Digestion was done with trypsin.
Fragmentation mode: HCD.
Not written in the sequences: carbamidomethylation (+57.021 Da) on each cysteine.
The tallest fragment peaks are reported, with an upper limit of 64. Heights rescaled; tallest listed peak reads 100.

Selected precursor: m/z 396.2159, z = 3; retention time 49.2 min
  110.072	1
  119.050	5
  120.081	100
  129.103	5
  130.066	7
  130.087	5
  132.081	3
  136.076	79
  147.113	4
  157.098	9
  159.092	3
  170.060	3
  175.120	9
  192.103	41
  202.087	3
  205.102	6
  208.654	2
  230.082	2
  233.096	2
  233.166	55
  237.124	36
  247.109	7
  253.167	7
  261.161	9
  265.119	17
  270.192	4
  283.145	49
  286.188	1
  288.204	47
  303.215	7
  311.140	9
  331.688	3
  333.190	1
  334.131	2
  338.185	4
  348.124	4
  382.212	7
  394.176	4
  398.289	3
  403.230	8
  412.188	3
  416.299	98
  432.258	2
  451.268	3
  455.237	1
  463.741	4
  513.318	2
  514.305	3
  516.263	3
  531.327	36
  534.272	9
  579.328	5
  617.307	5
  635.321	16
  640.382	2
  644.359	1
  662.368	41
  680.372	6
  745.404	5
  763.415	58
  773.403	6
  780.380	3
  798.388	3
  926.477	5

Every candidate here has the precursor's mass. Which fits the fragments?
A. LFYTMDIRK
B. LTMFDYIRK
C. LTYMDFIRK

Candidate A. Matched fragment ions of the b and y series: 12 for A, 4 for B and 4 for C.

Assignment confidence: 99%
Peak assignments: 120.081 is Imm-F, 129.103 is y1-18, 130.087 is y1-17, 136.076 is Imm-Y, 147.113 is y1, 205.102 is internal-TM-28, 208.654 is y3^2, 233.096 is internal-TM, 233.166 is a2, 237.124 is internal-YT-28, 247.109 is internal-YT-18, 261.161 is b2, 265.119 is internal-YT, 270.192 is internal-IR, 283.145 is internal-FY-28, 286.188 is y2-17, 303.215 is y2, 311.140 is internal-FY, 331.688 is y5^2, 348.124 is internal-TMD, 382.212 is y6^2, 394.176 is internal-FYT-18, 398.289 is y3-18, 412.188 is internal-FYT, 416.299 is y3, 463.741 is y7^2, 513.318 is y4-18, 514.305 is y4-17, 516.263 is internal-MDIR, 531.327 is y4, 644.359 is y5-18, 662.368 is y5, 745.404 is y6-18, 763.415 is y6, 926.477 is y7